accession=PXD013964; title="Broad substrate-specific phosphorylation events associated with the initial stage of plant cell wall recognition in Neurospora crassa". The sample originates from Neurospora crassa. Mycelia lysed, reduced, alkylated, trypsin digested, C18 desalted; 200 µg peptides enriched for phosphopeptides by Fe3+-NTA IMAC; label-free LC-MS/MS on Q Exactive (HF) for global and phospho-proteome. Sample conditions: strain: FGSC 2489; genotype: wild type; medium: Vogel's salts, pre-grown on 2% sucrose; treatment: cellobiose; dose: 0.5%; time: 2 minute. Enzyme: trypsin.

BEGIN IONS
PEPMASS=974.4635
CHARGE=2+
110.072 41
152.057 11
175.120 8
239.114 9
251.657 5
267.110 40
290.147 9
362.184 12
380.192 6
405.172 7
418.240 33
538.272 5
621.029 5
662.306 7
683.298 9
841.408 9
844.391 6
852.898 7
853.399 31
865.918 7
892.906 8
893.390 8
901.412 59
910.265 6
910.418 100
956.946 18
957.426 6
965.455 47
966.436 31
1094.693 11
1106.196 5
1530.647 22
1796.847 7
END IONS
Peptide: HELSSELGYNREDRDK
Probability correct: 0.90
PTMs: none | Molecular formula: C80H126N26O31 | Calculated mass: 1946.9082 Da | Matched intensity: 52% | Backbone bonds with an ion: 7 of 15 | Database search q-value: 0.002
Ion assignments:
110.072 imm. H
239.114 a2
267.110 b2
362.184 b3-H2O
380.192 b3
418.240 y3
662.306 y5
683.298 b6
841.408 y14²⁺
853.399 b8
892.906 b15-NH3²⁺
901.412 b15²⁺
965.455 precursor-H2O²⁺